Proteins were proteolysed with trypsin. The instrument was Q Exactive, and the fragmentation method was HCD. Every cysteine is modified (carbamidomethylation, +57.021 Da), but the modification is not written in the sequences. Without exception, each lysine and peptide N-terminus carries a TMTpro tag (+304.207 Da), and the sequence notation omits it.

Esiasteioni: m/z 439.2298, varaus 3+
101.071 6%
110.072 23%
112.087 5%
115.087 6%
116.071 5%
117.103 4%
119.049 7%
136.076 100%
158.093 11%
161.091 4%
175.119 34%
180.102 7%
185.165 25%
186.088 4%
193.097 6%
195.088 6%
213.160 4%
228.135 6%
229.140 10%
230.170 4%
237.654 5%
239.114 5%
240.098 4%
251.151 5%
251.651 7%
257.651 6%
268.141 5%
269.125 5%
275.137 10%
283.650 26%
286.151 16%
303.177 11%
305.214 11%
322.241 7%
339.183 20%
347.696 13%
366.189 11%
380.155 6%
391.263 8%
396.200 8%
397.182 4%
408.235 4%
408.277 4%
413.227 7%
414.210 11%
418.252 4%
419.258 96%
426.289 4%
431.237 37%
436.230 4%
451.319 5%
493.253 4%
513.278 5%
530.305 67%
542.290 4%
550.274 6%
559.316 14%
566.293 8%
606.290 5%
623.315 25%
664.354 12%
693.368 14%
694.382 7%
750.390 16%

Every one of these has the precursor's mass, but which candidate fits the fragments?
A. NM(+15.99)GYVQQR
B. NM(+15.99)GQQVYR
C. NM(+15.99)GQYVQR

NM(+15.99)GYVQQR, candidate A.

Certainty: 99%
Assignments: immonium Y = 136.076, b1 = 419.258, y4 = 530.305, y3 = 431.237, y1 = 175.119, b3 = 623.315, y6 = 750.390, y2-NH3 = 286.151, b3-CH4SO = 559.316, y5 = 693.368, y1-NH3 = 158.093, y2 = 303.177, cleaved tag = 305.214, y3-NH3 = 414.210, b2 = 566.293, a1 = 391.263, y3-H2O = 413.227, int(VQ) = 228.135, immonium Q = 101.071, b3-NH3 = 606.290, y4-NH3 = 513.278, immonium R-NH3 = 112.087